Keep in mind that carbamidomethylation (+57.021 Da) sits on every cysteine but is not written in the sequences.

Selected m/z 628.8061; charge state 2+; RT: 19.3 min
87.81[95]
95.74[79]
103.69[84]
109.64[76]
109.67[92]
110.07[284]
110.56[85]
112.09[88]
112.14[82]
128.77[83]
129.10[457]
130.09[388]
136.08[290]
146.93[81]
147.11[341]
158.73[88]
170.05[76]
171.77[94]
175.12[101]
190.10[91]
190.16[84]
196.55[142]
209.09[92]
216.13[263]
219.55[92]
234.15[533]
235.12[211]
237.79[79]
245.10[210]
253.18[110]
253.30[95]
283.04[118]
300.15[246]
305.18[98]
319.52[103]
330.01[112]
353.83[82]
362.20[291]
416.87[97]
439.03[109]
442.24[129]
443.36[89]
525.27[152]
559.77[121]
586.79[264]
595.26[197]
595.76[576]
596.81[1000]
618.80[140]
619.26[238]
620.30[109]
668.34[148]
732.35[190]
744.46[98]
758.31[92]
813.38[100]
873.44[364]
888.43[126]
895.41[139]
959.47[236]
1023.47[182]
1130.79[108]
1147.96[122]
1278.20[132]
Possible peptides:
1. RSNM(ox)NIYGASK 0.99
Mods: oxidation on M4 | Precursor error: -0.2 ppm | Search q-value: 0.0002 | Protein match: Microsomal triglyceride transfer protein (MTTP, A0A671WSL7) | Location: 682-692 | Observed mass: 1255.598 Da | Stretches of unproven order: R1-N5
Peak identities: immonium R-NH3 112.09, y1-H2O 129.10, y1-NH3 130.09, immonium Y 136.08, y1 147.11, y2-H2O 216.13, y2 234.15, y3 305.18, y4 362.20, y5 525.27, prec-CH4SO++ 596.81, b5 619.26, prec-NH3++ 620.30, b6-CH4SO 668.34, b6 732.35, b8-CH4SO 888.43, b7 895.41, b9-CH4SO 959.47, b9 1023.47

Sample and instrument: Sampled organism(s): Sparus aurata. Digestion enzyme: trypsin. Instrument used: Q Exactive.